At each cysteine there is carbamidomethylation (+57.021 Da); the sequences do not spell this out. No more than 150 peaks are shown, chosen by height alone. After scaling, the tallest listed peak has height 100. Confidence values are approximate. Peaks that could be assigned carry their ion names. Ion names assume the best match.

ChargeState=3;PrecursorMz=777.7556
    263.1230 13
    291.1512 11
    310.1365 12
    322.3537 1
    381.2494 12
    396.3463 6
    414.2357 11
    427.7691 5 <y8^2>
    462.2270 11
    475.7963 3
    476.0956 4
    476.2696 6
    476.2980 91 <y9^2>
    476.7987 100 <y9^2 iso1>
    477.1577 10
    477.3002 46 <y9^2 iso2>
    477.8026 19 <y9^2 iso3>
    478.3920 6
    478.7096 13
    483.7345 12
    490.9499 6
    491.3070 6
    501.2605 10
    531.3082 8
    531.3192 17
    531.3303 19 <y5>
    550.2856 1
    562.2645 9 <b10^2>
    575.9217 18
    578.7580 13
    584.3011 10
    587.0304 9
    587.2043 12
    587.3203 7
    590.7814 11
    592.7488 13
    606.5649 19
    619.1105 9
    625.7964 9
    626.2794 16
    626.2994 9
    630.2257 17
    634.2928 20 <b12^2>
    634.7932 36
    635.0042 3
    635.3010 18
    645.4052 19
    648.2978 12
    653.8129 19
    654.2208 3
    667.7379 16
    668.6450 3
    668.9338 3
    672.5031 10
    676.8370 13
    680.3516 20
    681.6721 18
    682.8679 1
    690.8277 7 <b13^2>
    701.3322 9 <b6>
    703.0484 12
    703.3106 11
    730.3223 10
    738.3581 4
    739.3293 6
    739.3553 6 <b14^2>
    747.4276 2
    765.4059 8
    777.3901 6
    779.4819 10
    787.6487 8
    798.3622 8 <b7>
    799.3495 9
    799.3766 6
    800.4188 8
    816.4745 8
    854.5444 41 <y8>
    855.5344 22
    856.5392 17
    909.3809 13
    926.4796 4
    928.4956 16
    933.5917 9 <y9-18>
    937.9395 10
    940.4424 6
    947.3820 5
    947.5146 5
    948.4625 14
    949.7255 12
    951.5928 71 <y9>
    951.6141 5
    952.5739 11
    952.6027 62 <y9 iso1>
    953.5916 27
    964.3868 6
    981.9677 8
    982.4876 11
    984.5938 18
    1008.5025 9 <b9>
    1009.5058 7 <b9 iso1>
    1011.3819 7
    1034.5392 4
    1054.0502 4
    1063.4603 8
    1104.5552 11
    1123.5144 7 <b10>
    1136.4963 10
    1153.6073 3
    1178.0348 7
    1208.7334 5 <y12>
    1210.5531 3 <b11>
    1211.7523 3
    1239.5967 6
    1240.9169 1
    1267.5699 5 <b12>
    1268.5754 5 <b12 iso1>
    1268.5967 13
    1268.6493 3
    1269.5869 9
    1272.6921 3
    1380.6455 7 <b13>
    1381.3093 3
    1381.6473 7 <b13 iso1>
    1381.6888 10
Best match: LEGTHYPPLDSGLPPLLGVVTR [90%]
Molecular formula: C107H171N27O31
Monoisotopic mass: 2330.2634 Da
Mass error: -7.9 ppm
Share of listed intensity explained: 37%
Bond coverage: 9 of 21
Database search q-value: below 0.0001
Observed mass: 2330.245 Da

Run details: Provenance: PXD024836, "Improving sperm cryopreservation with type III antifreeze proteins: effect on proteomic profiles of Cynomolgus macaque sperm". Sample details: organism: Macaca fascicularis; material: sperm. The peptides come from proteins digested with trypsin. For these measurements the instrument was timsTOF Pro.